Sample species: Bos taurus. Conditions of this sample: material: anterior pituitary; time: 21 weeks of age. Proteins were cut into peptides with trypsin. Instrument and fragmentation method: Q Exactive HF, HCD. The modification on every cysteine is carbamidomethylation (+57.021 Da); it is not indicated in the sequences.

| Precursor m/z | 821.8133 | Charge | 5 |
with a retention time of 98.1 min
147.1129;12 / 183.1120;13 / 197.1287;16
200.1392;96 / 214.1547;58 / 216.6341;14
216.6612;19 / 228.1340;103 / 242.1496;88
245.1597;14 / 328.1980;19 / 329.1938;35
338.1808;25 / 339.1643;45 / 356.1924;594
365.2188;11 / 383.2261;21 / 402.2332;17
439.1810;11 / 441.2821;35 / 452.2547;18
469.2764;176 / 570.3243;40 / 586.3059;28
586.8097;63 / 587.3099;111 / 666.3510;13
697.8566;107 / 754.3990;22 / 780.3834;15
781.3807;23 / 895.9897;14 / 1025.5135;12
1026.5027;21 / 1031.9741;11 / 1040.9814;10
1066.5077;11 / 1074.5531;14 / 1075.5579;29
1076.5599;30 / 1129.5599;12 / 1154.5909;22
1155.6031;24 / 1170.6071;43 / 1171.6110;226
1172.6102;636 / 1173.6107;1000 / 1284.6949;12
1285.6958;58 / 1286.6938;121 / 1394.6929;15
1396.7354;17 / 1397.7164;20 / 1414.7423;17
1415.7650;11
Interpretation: QHEDFVWLHDTLIETTDYAGLIIPPAPTKPDFDGPR
Confidence in the match: 0.60
Identified fragments:
147.1129;12 "n/a" / 183.1120;13 "n/a" / 197.1287;16 "n/a"
200.1392;96 "n/a" / 214.1547;58 "n/a" / 216.6341;14 "n/a"
216.6612;19 "n/a" / 228.1340;103 "n/a" / 242.1496;88 "n/a"
245.1597;14 "n/a" / 328.1980;19 "n/a" / 329.1938;35 "y3"
338.1808;25 "n/a" / 339.1643;45 "n/a" / 356.1924;594 "n/a"
365.2188;11 "n/a" / 383.2261;21 "n/a" / 402.2332;17 "n/a"
439.1810;11 "n/a" / 441.2821;35 "n/a" / 452.2547;18 "n/a"
469.2764;176 "n/a" / 570.3243;40 "n/a" / 586.3059;28 "n/a"
586.8097;63 "n/a" / 587.3099;111 "n/a" / 666.3510;13 "n/a"
697.8566;107 "y13^2" / 754.3990;22 "y14^2" / 780.3834;15 "n/a"
781.3807;23 "n/a" / 895.9897;14 "y17^2" / 1025.5135;12 "n/a"
1026.5027;21 "n/a" / 1031.9741;11 "b17-18^2" / 1040.9814;10 "b17^2"
1066.5077;11 "n/a" / 1074.5531;14 "n/a" / 1075.5579;29 "n/a"
1076.5599;30 "n/a" / 1129.5599;12 "y10" / 1154.5909;22 "n/a"
1155.6031;24 "n/a" / 1170.6071;43 "n/a" / 1171.6110;226 "y22^2"
1172.6102;636 "n/a" / 1173.6107;1000 "n/a" / 1284.6949;12 "n/a"
1285.6958;58 "n/a" / 1286.6938;121 "n/a" / 1394.6929;15 "y13"
1396.7354;17 "n/a" / 1397.7164;20 "n/a" / 1414.7423;17 "n/a"
1415.7650;11 "n/a"